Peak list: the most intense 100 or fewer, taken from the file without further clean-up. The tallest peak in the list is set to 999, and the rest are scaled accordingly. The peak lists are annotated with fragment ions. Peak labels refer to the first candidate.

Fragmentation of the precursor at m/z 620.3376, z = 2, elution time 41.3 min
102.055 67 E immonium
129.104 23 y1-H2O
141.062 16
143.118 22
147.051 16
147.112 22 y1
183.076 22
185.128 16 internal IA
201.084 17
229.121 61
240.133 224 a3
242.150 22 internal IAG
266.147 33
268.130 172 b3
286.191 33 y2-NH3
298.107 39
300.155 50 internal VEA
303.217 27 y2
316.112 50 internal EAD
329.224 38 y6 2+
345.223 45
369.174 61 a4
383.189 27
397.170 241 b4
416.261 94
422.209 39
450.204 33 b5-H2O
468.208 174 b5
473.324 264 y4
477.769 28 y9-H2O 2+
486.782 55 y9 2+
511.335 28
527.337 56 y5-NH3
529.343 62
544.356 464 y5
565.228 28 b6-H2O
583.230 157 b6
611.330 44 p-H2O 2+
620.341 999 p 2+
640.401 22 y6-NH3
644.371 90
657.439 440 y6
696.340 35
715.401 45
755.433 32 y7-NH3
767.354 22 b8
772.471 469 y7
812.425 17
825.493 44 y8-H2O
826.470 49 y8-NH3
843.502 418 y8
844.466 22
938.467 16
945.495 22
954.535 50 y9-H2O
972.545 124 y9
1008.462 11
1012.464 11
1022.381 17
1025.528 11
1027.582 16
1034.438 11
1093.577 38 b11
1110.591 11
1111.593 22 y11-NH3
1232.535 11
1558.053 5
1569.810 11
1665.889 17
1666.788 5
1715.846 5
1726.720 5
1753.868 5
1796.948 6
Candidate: [Gln->pyro-Glu]-QGVEADIAGLRK, 99%
Formula: C53H90N16O18 | Theoretical neutral mass: 1238.6619 Da | Matched intensity: 85% | Cleavages seen: 8 of 11 | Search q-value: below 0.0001 | Measured neutral mass: 1238.661 Da | Order not fixed by the main ion series: Q1-V3, G9-L10

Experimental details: Species: Cyprinus carpio. Sample conditions: material: skin mucus; treatment: Ichthyophthirius multifiliis exposure by cohabitation; time: 9 days post-exposure; group: exposed 9 days. Digestion protease: trypsin. Note that the instrument was TripleTOF 5600.